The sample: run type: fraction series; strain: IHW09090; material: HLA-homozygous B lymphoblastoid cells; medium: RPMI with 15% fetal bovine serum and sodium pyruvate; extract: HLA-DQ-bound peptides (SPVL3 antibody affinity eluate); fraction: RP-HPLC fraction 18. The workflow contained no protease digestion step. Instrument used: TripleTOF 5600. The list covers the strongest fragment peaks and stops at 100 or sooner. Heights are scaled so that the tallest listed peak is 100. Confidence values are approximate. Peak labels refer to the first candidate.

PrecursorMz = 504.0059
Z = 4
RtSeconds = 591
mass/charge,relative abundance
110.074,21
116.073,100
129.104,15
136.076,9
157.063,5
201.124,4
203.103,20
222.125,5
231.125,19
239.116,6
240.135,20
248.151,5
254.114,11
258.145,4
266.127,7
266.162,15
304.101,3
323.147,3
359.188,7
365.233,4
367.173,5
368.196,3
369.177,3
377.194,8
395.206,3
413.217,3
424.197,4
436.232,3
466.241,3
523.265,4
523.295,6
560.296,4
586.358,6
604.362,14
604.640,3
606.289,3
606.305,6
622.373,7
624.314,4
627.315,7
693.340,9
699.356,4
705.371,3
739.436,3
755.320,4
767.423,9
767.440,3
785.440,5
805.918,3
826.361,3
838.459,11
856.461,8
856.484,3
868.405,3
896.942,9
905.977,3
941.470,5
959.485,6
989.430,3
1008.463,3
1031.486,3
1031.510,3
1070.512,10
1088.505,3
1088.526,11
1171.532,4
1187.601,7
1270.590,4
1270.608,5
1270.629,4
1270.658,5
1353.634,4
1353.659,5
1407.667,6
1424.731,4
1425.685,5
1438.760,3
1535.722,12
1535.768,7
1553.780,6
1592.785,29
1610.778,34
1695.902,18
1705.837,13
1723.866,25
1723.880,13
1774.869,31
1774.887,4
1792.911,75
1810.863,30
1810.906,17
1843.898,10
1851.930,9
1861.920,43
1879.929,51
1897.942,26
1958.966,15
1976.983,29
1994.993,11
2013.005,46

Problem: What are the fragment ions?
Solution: [(116.073, "y1 +P"), (203.103, "y2 +S"), (258.145, "b2 +EK"), (395.206, "b3 +H"), (523.295, "b4 +K"), (622.373, "b5 +V"), (785.440, "b6 +Y"), (856.461, "b7 +A"), (959.485, "b8 +C"), (1088.526, "b9 +E"), (1187.601, "b10 +V"), (1425.685, "b12 +TH"), (1553.780, "b13 +Q"), (1610.778, "b14 +G"), (1723.866, "b15 +L"), (1810.906, "b16 +S"), (1897.942, "b17 +S"), (240.135, "b2-H2O"), (377.194, "b3-H2O"), (604.362, "b5-H2O"), (767.423, "b6-H2O"), (838.459, "b7-H2O"), (941.470, "b8-H2O"), (1070.512, "b9-H2O"), (1270.629, "b11-H2O"), (1407.667, "b12-H2O"), (1535.722, "b13-H2O"), (1592.785, "b14-H2O"), (1705.837, "b15-H2O"), (1792.911, "b16-H2O"), (896.942, "b16-H2O++"), (1879.929, "b17-H2O"), (2013.005, "precursor"), (201.124, "int VT"), (239.116, "int TH"), (266.127, "int HQ"), (266.162, "int KH"), (323.147, "int HQG"), (365.233, "int HKV"), (367.173, "int THQ"), (424.197, "int THQG"), (436.232, "int HQGL"), (466.241, "int VTHQ"), (110.074, "H immonium"), (136.076, "Y immonium")]

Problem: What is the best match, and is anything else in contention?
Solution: EKHKVYACEVTHQGLSSP, 99%

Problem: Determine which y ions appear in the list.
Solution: y1 and y2.

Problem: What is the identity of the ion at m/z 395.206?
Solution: Peak m/z 395.206 -> b3: the first 3 residues (EKH), charge 1+.

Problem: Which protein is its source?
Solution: Immunoglobulin kappa constant (IGKC, P01834), residues 80 to 97 (not unique: other genes encoding it, 1).